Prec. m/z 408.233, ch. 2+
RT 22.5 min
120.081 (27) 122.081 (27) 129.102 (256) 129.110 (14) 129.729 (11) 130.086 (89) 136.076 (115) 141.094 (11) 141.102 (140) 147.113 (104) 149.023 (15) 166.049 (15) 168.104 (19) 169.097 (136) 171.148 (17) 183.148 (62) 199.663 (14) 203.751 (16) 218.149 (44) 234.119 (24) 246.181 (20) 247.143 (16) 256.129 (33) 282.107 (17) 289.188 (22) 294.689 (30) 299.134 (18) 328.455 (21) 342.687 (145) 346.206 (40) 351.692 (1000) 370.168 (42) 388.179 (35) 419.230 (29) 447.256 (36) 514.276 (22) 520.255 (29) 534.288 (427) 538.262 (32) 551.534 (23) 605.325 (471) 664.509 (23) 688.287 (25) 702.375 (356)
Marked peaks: 147.113 is y1 +K, 218.149 is y2 +A, 289.188 is y3 +A, 346.206 is y4 +G, 447.256 is y5 +T, 534.288 is y6 +S, 605.325 is y7 +A, 702.375 is y8 +P, 351.692 is y8(2+), 129.102 is y1-18, 130.086 is y1-17, 342.687 is y8-18(2+), 183.148 is a2, 141.102 is int PA-28, 169.097 is int PA, 256.129 is int PAS
ID: IPASTGAAK [0.99]
Formula: C35H62N10O12; Matched intensity: 83%; Bonds covered: 8 of 8; Measured neutral mass: 814.451 Da

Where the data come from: The analysed material came from Homo sapiens. Which fragmentation method? HCD.